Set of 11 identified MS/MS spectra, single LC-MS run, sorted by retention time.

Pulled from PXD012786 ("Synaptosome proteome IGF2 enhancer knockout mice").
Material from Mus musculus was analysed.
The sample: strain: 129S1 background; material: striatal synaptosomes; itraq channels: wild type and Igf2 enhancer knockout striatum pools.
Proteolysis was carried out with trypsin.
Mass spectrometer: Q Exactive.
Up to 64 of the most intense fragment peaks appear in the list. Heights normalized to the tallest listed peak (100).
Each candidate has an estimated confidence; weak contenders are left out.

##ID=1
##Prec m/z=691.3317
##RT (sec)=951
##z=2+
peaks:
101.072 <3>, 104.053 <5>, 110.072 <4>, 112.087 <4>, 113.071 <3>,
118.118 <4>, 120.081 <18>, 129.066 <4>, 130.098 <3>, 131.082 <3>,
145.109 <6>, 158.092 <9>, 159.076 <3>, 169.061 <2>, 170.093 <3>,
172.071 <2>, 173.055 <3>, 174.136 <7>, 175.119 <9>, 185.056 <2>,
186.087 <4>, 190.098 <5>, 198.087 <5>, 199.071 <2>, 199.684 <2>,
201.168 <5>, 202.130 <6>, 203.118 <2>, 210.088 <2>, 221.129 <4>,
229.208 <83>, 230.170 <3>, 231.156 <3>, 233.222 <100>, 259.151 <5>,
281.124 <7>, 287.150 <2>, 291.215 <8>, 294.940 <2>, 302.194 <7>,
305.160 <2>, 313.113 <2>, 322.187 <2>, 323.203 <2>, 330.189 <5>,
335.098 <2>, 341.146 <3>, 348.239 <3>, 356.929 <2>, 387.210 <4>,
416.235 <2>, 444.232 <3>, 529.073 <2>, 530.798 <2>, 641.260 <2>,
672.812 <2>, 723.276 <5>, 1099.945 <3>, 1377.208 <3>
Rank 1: (itraq4)-GGAGGTDGQGGTFR
Match probability: 0.99
Chemical formula: C53[13C]3H88N19[15N]O21
Backbone bonds with an ion: 7 of 13
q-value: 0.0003
Species: Mus musculus
Observed mass: 1380.649 Da
Labelled peaks:
175.12: y1 +R
322.19: y2 +F
202.13: b1 +(itraq4)-G
259.15: b2 +G
330.19: b3 +A
387.21: b4 +G
444.23: b5 +G
158.09: y1-NH3
305.16: y2-NH3
174.14: a1
231.16: a2
302.19: a3
416.24: a5
101.07: imm(Q)
112.09: imm(R-NH3)
120.08: imm(F)
145.11: cleaved tag

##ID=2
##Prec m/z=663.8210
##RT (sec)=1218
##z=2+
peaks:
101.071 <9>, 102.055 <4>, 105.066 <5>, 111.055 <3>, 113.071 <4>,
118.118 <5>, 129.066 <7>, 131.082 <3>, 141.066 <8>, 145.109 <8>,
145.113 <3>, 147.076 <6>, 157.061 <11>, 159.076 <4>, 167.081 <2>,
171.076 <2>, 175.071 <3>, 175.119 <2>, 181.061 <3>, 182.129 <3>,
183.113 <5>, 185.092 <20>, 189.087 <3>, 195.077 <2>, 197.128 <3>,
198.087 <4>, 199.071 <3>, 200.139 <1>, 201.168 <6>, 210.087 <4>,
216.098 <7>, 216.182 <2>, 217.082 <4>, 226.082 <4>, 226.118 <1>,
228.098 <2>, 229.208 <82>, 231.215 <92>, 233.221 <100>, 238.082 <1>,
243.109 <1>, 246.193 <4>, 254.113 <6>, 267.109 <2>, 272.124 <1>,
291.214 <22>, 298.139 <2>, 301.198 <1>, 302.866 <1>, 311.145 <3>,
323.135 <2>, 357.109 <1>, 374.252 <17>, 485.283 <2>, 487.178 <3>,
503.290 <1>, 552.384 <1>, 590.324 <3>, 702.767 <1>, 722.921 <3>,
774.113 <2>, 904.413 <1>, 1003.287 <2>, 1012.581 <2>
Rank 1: (ac)-AASSSQVSEM(ox)K(itraq4)
Match probability: 0.90
Chemical formula: C50[13C]3H91N14[15N]O22S
Backbone bonds with an ion: 3 of 10
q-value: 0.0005
Species: Mus musculus
Observed mass: 1325.627 Da
Labelled peaks:
291.21: y1 +K(itraq4)
185.09: b2 +(ac)-AA
272.12: b3 +S
374.25: y2-CH4SO
590.32: y4-CH4SO
167.08: b2-H2O
254.11: b3-H2O
101.07: imm(Q)
102.06: imm(E)
145.11: cleaved tag

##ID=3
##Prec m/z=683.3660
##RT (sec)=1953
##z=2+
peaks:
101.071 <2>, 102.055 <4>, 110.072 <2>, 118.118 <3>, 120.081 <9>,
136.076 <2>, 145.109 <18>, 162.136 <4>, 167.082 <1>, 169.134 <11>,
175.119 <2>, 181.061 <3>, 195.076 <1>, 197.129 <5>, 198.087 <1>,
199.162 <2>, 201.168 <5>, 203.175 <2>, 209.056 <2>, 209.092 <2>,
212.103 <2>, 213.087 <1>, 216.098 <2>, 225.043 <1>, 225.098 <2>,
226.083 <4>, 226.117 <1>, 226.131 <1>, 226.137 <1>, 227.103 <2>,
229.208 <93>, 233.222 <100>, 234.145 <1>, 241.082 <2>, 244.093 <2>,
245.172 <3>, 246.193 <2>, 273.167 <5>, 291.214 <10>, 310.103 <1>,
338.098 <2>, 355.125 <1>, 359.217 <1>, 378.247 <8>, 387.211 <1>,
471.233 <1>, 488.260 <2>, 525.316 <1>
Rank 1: (itraq4)-QNEEPVFSK(itraq4)
Match probability: 0.90
Chemical formula: C55[13C]6H96N14[15N]2O19
Backbone bonds with an ion: 5 of 8
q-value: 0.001
Species: Mus musculus
Observed mass: 1364.717 Da
Labelled peaks:
291.21: y1 +K(itraq4)
378.25: y2 +S
525.32: y3 +F
273.17: b1 +(itraq4)-Q
387.21: b2 +N
245.17: a1
359.22: a2
488.26: a3
101.07: imm(Q)
102.06: imm(E)
120.08: imm(F)
145.11: cleaved tag

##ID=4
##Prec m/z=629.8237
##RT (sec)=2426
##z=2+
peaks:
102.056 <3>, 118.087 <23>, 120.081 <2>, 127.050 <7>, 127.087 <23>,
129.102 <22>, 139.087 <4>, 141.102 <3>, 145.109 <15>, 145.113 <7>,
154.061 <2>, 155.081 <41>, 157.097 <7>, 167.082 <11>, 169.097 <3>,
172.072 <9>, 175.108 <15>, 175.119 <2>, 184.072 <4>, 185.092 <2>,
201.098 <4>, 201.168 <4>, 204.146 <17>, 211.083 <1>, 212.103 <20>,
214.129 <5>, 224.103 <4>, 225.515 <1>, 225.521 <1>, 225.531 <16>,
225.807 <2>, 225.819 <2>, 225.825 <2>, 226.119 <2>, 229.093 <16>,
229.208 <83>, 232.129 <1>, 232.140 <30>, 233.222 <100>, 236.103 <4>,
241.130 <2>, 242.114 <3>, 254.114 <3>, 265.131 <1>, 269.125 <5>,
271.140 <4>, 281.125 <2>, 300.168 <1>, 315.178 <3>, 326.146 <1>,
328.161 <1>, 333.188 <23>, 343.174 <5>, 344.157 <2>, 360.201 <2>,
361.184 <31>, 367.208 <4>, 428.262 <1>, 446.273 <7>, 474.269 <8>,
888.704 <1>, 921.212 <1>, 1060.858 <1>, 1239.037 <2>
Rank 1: (itraq4)-SELPSSAPGGGGV
Match probability: 0.99
Chemical formula: C50[13C]3H87N14[15N]O20
Backbone bonds with an ion: 6 of 12
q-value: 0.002
Species: Mus musculus
Observed mass: 1257.633 Da
Labelled peaks:
118.09: y1 +V
175.11: y2 +G
232.13: y3 +G
232.14: b1 +(itraq4)-S
361.18: b2 +E
474.27: b3 +L
157.10: y2-H2O
271.14: y4-H2O
343.17: b2-H2O
204.15: a1
333.19: a2
446.27: a3
172.07: int GGG
212.10: int PGG
226.12: int APG
229.09: int GGGG
269.13: int PGGG
326.15: int PGGGG
102.06: imm(E)
145.11: cleaved tag

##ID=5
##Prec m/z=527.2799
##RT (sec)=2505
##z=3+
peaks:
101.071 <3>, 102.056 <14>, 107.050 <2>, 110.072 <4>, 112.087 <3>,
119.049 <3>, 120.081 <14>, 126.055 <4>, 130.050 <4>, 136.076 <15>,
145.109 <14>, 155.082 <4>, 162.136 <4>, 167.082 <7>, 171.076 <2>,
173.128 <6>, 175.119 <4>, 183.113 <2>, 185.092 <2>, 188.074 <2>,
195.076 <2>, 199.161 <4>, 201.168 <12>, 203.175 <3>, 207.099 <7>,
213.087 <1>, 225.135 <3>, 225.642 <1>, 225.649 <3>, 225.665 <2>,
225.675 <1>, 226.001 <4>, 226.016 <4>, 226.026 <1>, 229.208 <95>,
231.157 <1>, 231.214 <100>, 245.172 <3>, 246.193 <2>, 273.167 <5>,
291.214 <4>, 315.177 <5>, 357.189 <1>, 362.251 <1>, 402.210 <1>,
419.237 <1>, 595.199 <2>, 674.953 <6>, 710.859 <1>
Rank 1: (itraq4)-QEQVEMESLAK(itraq4)
Match probability: 0.90
Chemical formula: C61[13C]6H114N16[15N]2O23S
Backbone bonds with an ion: 4 of 10
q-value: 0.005
Species: Mus musculus
Observed mass: 1578.818 Da
Labelled peaks:
291.21: y1 +K(itraq4)
362.25: y2 +A
273.17: b1 +(itraq4)-Q
402.21: b2 +E
245.17: a1
101.07: imm(Q)
102.06: imm(E)
145.11: cleaved tag

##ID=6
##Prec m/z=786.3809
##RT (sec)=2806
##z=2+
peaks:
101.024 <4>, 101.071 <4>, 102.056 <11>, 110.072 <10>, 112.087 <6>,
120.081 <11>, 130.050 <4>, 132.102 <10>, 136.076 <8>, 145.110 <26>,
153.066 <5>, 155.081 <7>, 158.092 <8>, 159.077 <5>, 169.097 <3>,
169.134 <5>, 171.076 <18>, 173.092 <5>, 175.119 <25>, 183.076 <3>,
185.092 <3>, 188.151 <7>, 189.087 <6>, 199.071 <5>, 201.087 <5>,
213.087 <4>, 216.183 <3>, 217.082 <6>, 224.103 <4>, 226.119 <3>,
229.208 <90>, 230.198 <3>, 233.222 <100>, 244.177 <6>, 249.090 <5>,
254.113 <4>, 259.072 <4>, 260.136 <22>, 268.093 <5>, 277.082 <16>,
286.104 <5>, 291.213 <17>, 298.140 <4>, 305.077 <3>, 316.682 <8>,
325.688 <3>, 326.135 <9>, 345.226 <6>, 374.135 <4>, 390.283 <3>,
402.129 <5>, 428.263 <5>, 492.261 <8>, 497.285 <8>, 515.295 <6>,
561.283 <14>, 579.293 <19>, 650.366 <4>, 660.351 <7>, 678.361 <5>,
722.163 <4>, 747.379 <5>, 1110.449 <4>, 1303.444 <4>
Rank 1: (itraq4)-VTM(ox)SVSTDTSAEAL
Match probability: 0.90
Chemical formula: C61[13C]3H110N15[15N]O27S
Backbone bonds with an ion: 6 of 13
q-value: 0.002
Species: Mus musculus
Observed mass: 1570.747 Da
Labelled peaks:
132.10: y1 +L
244.18: b1 +(itraq4)-V
345.23: b2 +T
492.26: b3 +M(ox)
579.29: b4 +S
678.36: b5 +V
428.26: b3-CH4SO
515.30: b4-CH4SO
561.28: b4-H2O
660.35: b5-H2O
747.38: b6-H2O
216.18: a1
650.37: a5
102.06: imm(E)
145.11: cleaved tag

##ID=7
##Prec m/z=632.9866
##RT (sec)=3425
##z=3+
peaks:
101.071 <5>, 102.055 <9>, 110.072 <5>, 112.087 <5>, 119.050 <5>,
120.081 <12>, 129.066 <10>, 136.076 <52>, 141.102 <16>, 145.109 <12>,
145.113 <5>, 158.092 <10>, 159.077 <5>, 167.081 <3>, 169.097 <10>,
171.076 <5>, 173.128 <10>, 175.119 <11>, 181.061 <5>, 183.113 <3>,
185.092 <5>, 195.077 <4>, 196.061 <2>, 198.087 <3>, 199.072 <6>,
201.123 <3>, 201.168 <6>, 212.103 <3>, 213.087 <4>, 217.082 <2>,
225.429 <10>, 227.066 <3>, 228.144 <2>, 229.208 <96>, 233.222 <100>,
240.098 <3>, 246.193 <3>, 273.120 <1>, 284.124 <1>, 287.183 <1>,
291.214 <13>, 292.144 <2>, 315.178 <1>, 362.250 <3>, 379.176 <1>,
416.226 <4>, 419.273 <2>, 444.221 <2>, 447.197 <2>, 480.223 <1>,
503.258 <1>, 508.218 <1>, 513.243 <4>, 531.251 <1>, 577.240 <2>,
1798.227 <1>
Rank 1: (itraq4)-M(ox)SESLDTADPAVTGAK(itraq4)
Match probability: 0.90
Chemical formula: C73[13C]6H133N19[15N]2O30S
Backbone bonds with an ion: 6 of 15
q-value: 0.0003
Species: Mus musculus
Observed mass: 1895.938 Da
Labelled peaks:
291.21: y1 +K(itraq4)
362.25: y2 +A
419.27: y3 +G
292.14: b1 +(itraq4)-M(ox)
379.18: b2 +S
508.22: b3 +E
315.18: b2-CH4SO
444.22: b3-CH4SO
531.25: b4-CH4SO
577.24: b4-H2O
480.22: a3
102.06: imm(E)
145.11: cleaved tag

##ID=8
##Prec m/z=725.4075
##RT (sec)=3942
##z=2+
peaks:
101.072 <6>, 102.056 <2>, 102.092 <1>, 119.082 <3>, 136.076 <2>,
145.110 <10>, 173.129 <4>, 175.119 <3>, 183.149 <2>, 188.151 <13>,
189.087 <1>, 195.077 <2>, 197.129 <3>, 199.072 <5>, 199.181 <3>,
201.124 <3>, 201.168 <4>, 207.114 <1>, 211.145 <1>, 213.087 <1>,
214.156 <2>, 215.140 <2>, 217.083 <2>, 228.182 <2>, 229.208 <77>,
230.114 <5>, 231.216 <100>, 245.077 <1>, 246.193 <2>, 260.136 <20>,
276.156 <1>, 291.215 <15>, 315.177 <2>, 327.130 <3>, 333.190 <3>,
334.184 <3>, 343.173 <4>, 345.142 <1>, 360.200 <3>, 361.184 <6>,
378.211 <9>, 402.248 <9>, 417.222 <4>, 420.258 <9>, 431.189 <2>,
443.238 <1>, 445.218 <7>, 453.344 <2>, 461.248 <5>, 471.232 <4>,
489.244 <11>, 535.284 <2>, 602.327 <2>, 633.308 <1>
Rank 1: (itraq4)-DTQLITVDEK(itraq4)
Match probability: 0.99
Chemical formula: C57[13C]6H108N14[15N]2O22
Backbone bonds with an ion: 7 of 9
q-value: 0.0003
Species: Mus musculus
Observed mass: 1448.800 Da
Labelled peaks:
291.22: y1 +K(itraq4)
420.26: y2 +E
535.28: y3 +D
260.14: b1 +(itraq4)-D
361.18: b2 +T
489.24: b3 +Q
602.33: b4 +L
402.25: y2-H2O
343.17: b2-H2O
471.23: b3-H2O
333.19: a2
461.25: a3
101.07: imm(Q)
102.06: imm(E)
145.11: cleaved tag

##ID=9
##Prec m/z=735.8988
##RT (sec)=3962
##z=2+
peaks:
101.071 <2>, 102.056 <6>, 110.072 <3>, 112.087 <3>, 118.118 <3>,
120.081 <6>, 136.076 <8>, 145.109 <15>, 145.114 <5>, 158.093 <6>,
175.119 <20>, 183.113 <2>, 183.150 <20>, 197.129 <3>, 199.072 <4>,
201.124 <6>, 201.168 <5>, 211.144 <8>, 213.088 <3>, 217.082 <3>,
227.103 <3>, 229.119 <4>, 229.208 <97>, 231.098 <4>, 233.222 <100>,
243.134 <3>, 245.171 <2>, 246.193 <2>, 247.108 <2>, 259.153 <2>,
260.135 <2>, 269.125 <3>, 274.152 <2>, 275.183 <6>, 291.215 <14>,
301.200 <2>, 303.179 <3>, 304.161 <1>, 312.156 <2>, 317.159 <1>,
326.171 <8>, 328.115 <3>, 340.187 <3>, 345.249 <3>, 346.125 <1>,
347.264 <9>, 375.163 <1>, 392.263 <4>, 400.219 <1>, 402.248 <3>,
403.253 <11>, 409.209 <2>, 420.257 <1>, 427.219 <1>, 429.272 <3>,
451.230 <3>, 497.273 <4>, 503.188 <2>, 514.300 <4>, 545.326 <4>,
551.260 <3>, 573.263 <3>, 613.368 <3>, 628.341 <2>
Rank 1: (itraq4)-GTPLDTEVPLER
Match probability: 0.90
Chemical formula: C61[13C]3H107N16[15N]O22
Backbone bonds with an ion: 6 of 11
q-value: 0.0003
Observed mass: 1469.783 Da
Labelled peaks:
175.12: y1 +R
304.16: y2 +E
514.30: y4 +PL
613.37: y5 +V
303.18: b2 +(itraq4)-GT
628.34: b5 +PLD
158.09: y1-NH3
400.22: y3-NH3
497.27: y4-NH3
275.18: a2
102.06: imm(E)
112.09: imm(R-NH3)
145.11: cleaved tag

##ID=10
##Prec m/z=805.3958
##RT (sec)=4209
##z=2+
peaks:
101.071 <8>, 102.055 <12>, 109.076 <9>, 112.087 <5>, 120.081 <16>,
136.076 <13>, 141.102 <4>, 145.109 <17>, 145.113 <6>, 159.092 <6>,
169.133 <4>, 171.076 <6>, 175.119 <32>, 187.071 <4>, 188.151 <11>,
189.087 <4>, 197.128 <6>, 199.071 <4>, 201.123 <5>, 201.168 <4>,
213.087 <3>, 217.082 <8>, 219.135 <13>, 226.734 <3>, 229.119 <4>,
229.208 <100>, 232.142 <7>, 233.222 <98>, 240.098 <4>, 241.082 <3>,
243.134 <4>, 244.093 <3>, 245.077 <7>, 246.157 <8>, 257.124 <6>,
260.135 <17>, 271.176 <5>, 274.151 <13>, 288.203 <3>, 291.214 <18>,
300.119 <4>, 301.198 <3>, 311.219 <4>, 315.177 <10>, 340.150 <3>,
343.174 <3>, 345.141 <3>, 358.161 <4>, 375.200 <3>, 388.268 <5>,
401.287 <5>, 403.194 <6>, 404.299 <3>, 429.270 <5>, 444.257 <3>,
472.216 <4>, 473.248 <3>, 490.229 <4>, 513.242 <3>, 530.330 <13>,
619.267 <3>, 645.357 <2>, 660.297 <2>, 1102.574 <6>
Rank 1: (itraq4)-DM(ox)TSEQLDEILR
Match probability: 0.90
Chemical formula: C63[13C]3H112N17[15N]O26S
Backbone bonds with an ion: 7 of 11
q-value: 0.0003
Species: Mus musculus
Observed mass: 1608.777 Da
Labelled peaks:
175.12: y1 +R
288.20: y2 +L
401.29: y3 +I
530.33: y4 +E
645.36: y5 +D
1102.57: y9
260.14: b1 +(itraq4)-D
271.18: y2-NH3
343.17: b2-CH4SO
660.30: b5-CH4SO
232.14: a1
101.07: imm(Q)
102.06: imm(E)
112.09: imm(R-NH3)
145.11: cleaved tag

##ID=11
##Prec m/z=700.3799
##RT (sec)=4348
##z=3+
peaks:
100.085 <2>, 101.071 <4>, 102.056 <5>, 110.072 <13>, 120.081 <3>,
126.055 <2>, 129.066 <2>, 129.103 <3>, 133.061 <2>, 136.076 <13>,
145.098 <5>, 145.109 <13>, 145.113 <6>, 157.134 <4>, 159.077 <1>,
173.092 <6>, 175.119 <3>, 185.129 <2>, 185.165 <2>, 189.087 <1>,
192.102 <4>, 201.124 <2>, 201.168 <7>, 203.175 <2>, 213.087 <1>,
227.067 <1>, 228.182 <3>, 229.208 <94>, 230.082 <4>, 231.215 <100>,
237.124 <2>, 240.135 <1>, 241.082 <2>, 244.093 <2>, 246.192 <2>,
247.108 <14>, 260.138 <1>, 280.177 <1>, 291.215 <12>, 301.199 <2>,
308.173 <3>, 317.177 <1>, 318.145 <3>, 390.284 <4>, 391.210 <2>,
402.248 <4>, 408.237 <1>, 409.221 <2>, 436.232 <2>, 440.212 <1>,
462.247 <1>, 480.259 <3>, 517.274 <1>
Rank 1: (itraq4)-YTALVDQEEK(itraq4)EDVK(itraq4)
Match probability: 0.90
Chemical formula: C84[13C]9H151N20[15N]3O31
Backbone bonds with an ion: 5 of 13
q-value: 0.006
Species: Mus musculus
Observed mass: 2098.118 Da
Labelled peaks:
291.22: y1 +K(itraq4)
390.28: y2 +V
308.17: b1 +(itraq4)-Y
409.22: b2 +T
480.26: b3 +A
391.21: b2-H2O
462.25: b3-H2O
280.18: a1
101.07: imm(Q)
102.06: imm(E)
136.08: imm(Y)
145.11: cleaved tag